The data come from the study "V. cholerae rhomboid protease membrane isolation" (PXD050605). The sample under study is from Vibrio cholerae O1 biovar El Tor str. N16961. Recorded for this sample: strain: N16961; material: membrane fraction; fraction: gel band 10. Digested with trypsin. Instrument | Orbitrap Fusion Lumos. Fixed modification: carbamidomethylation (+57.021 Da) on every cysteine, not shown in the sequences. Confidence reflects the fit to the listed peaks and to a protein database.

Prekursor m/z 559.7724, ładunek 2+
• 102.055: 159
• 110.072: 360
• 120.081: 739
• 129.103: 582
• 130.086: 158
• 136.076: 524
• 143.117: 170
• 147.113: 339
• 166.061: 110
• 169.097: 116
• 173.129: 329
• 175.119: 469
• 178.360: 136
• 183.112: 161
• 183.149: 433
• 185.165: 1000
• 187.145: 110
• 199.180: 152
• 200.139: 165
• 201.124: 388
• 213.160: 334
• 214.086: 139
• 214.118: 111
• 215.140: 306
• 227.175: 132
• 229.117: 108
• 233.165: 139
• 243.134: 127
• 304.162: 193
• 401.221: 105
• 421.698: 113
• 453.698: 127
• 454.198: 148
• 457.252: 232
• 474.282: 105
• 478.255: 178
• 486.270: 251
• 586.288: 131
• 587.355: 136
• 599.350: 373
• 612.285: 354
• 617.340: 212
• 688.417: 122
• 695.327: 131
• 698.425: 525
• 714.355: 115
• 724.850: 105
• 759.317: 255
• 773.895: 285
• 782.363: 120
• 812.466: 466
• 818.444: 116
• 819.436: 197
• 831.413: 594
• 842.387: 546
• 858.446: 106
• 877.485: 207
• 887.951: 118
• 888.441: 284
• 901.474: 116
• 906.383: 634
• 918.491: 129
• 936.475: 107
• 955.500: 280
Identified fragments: 147.113 y1 | 612.285 y5 | 759.317 y6 | 906.383 y7 | 453.698 y7++ | 213.160 b2 | 129.103 y1-H2O | 130.086 y1-NH3 | 842.387 y7-CH4SO | 421.698 y7-CH4SO++ | 185.165 a2 | 120.081 Imm-F
Best candidate: LVFM(+15.99)GCTFK
Match confidence: 0.99
Could also be: none
Calculated monoisotopic mass: 1117.5300 Da | Error: +0.2 ppm | Intensity explained: 32% | Backbone bonds with an ion: 4 of 8 | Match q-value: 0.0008 | Protein match: Lipopolysaccharide/O-antigen transport protein (VC_0247, Q9KVA2) | Protein's organism: Vibrio cholerae | Order taken from the database: L1-V2, G5-F8
Probable co-eluting peptide: TRVELVNLPIDSAGRPNIHQEPQGR, 5+, precursor 560.10. Ions: 175.119 y1 | 457.252 y4 | 486.270 b4 | 599.350 b5 | 698.425 b6 | 714.355 y6 | 812.466 b7